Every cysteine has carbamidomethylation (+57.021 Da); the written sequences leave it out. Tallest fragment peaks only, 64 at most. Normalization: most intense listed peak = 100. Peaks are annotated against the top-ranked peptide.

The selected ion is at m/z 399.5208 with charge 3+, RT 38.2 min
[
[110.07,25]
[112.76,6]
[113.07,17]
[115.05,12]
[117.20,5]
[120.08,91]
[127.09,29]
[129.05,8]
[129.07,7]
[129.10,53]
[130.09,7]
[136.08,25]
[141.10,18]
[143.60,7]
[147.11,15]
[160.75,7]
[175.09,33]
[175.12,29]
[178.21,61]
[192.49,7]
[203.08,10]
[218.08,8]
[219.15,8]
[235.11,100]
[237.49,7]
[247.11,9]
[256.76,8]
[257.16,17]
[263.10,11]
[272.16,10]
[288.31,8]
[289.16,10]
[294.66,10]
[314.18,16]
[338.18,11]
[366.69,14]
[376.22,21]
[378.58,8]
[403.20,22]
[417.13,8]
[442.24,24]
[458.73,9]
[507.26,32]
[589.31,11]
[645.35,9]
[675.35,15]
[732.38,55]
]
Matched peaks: y1 +R = 175.12; y2 +N = 289.16; y3 +N = 403.20; y4 +K(+114.04) = 645.35; y5 +S = 732.38; y5(2+) = 366.69; b2 +DF = 263.10; y7-18(2+) = 458.73; a2 = 235.11; imm. F = 120.08
Top hit: DFAMSK(+114.04)NNR, 99%
Mass error: +0.1 ppm | Backbone bonds with an ion: 6 of 8 | Protein: Heterogeneous nuclear ribonucleoprotein L-like (HNRNPLL, Q8WVV9) | Location: 429-437 | Protein's organism: Homo sapiens | Residues the ladder does not order: D1-F2, A3-M4

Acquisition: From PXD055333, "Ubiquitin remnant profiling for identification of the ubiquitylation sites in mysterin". Organism(s): Homo sapiens. Experimental condition: strain: HEK293T; material: cells; genotype: mysterin RING finger mutant (H4014N) overexpression; extract: K-ε-GG ubiquitin remnant peptide enrichment. Digested with trypsin. MS/MS on Orbitrap Fusion Lumos, fragmentation by HCD.